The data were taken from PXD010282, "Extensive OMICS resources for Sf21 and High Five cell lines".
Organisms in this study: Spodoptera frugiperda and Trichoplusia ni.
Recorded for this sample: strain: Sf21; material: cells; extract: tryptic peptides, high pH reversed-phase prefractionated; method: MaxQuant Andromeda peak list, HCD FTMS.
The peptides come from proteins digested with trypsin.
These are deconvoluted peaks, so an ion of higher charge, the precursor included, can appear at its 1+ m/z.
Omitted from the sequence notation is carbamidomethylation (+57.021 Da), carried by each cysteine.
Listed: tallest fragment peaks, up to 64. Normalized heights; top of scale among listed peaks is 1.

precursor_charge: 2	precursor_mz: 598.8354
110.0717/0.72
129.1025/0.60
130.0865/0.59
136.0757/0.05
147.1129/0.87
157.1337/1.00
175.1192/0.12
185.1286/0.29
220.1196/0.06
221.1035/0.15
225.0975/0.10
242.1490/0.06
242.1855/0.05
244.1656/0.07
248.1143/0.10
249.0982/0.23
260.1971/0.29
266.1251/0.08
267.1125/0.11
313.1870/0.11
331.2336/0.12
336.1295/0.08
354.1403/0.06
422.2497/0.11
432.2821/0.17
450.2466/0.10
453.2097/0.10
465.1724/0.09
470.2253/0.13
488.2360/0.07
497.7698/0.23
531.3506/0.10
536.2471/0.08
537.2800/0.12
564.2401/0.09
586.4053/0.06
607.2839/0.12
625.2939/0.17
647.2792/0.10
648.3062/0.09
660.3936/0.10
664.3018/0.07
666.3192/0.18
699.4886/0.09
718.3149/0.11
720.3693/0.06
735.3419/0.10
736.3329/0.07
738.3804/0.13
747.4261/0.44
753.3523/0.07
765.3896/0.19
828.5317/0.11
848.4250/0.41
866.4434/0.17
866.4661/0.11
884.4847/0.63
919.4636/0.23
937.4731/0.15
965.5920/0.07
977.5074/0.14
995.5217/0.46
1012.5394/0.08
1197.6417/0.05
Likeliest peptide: AIQHSEVTAIK - confident
Modified residues: none
Calculated mass: 1195.6561 Da
Precursor mass error: +0.1 ppm
Bonds covered: 9 of 10
Measured neutral mass: 1195.656 Da
Fragment assignments:
H immonium 110.0717
y1-H2O 129.1025
y1-NH3 130.0865
y1 147.1129
a2 157.1337
b2 185.1286
internal HS 225.0975
internal IQ 242.1490
y2-H2O 242.1855
y2 260.1971
internal QH 266.1251
b3 313.1870
y3 331.2336
internal HSE-H2O 336.1295
internal HSE 354.1403
a4 422.2497
y4 432.2821
b4 450.2466
internal HSEV 453.2097
y9-H2O++ 497.7698
y5 531.3506
b5 537.2800
b6-H2O 648.3062
y6 660.3936
b6 666.3192
y7 747.4261
b7 765.3896
b8-H2O 848.4250
b8 866.4434
y8-H2O 866.4661
y8 884.4847
b9-H2O 919.4636
b9 937.4731
y9-NH3 995.5217
y9 1012.5394